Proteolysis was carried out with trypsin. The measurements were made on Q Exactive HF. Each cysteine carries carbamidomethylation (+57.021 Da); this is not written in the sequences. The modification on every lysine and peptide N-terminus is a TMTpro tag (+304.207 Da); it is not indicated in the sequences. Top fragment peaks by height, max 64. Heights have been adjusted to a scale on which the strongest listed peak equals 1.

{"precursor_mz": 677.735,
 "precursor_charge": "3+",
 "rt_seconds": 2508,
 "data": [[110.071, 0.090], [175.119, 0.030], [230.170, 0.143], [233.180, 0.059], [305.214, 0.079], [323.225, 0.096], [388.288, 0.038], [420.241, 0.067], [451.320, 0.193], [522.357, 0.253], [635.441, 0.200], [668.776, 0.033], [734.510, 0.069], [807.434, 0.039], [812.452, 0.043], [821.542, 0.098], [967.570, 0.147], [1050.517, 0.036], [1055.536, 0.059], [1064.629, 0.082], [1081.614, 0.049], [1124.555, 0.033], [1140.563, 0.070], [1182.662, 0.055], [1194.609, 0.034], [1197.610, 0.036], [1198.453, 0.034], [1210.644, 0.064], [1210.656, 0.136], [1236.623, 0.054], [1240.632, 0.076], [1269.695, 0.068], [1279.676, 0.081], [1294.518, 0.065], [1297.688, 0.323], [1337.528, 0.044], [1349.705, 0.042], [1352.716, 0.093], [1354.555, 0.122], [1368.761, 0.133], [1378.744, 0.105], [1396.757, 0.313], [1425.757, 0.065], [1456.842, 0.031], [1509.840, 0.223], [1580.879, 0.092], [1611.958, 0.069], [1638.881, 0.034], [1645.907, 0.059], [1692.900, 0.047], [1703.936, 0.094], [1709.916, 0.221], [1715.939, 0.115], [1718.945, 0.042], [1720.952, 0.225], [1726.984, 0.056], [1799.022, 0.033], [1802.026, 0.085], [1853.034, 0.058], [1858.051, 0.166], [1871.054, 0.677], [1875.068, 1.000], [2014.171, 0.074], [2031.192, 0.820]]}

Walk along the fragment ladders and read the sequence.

The precursor is at m/z 677.735, its charge is 3+, and its neutral mass is 2030.183 Da.

The y ions, taken from the C-terminus, build up from water plus a proton (19.018):
y1 451.320: +432.302 = K(+304.21)
y2 522.357: +71.037 = A
y3 635.441: +113.084 = L/I
y4 734.510: +99.069 = V
y5 821.542: +87.032 = S
y7 1064.629: +243.087 = a mass that would fit D + Q, or E + N, or G + W
y9 1611.958: +547.329 = a mass that would fit D + K(+304.21)
Gap between the last y ion and the whole peptide (MH+): 419.23 = D with the terminal +304.21

The b ladder begins at 1.007 (a proton) and is read from the N-terminus:
b1 420.241: +419.234 = D with the terminal +304.21
b3 967.570: +547.329 = a mass that would fit D + K(+304.21)
b4 1081.614: +114.044 = N
b5 1210.656: +129.042 = E
b6 1297.688: +87.032 = S
b7 1396.757: +99.069 = V
b8 1509.840: +113.083 = L/I
b9 1580.879: +71.039 = A
From the final b ion to the whole peptide (MH+ minus water): 432.30 = K(+304.21)

Sequence with mass gaps: D<gap 547.329>NESVLAK. Read L as L or I.

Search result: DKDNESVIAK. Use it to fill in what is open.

K(tmtpro)D weighs 547.329, for the gap of 547.329.
The peptide's calculated mass is 2030.183 Da.

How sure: secure, 99%
Peaks accounted for: 305.214: intact tag, 420.241: b1, 451.320: y1, 522.357: y2, 635.441: y3, 734.510: y4, 821.542: y5, 967.570: b3, 1064.629: y7, 1081.614: b4, 1182.662: a5, 1210.656: b5, 1269.695: a6, 1279.676: b6-18, 1297.688: b6, 1368.761: a7, 1378.744: b7-18, 1396.757: b7, 1509.840: b8, 1580.879: b9, 1611.958: y9, 2031.192: prec